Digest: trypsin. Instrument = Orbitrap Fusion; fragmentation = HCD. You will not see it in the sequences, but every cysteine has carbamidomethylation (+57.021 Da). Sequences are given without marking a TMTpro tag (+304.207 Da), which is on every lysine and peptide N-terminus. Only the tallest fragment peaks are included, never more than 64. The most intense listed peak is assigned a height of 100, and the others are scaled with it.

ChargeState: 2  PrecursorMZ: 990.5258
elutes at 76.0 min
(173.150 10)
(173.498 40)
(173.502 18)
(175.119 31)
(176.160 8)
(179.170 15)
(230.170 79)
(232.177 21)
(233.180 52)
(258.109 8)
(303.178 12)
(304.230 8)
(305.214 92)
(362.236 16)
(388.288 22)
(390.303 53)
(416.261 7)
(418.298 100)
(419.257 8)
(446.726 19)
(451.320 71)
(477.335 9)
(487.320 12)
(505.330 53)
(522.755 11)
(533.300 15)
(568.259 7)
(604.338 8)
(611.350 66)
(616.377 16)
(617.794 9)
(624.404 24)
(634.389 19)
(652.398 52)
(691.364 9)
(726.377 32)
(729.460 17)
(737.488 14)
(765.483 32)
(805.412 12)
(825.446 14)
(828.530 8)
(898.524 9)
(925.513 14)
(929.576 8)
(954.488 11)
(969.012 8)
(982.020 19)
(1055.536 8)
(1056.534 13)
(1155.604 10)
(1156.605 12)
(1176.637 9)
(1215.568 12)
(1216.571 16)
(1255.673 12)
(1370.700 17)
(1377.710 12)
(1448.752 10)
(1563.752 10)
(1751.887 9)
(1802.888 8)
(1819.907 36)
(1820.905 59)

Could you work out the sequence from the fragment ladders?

The precursor is at m/z 990.5258, its charge is 2+, and its neutral mass is 1979.037 Da.

With water plus a proton (19.018) as the starting point, the y ladder from the C-terminus reads:
y1 451.320: +432.302 = K(+304.21)
y2 611.350: +160.030 = C(+57.02)
y3 726.377: +115.027 = D
y4 825.446: +99.069 = V
y5 954.488: +129.042 = E
y6 1055.536: +101.048 = T
y7 1215.568: +160.032 = C(+57.02)
From the last y ion to the intact peptide (MH+): 764.48 = a stretch that the mass alone does not identify

b ladder as read from the N-terminus, with a proton (1.007) as the base:
b1 418.298: +417.291 = L/I with the terminal +304.21
b2 505.330: +87.032 = S
b3 652.398: +147.068 = F
b4 765.483: +113.085 = L/I
b5 925.513: +160.030 = C(+57.02)
b7 1155.604: +230.091 = a gap (could be E + T, or M + V, in either order)

The matching sequence is LSFICTEVDCK, which has a calculated mass of 1979.035 Da. Caveat: nothing in these steps tells L from I.

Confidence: confident
Ion assignments: 451.320 = y1; 611.350 = y2; 726.377 = y3; 825.446 = y4; 954.488 = y5; 1055.536 = y6; 1215.568 = y7; 418.298 = b1; 505.330 = b2; 652.398 = b3; 765.483 = b4; 925.513 = b5; 1155.604 = b7; 487.320 = b2-H2O; 634.389 = b3-H2O; 390.303 = a1; 477.335 = a2; 624.404 = a3; 737.488 = a4; 982.020 = precursor-NH3 2+; 305.214 = whole tag; 1156.605 = b7 isotope; 1216.571 = y7 isotope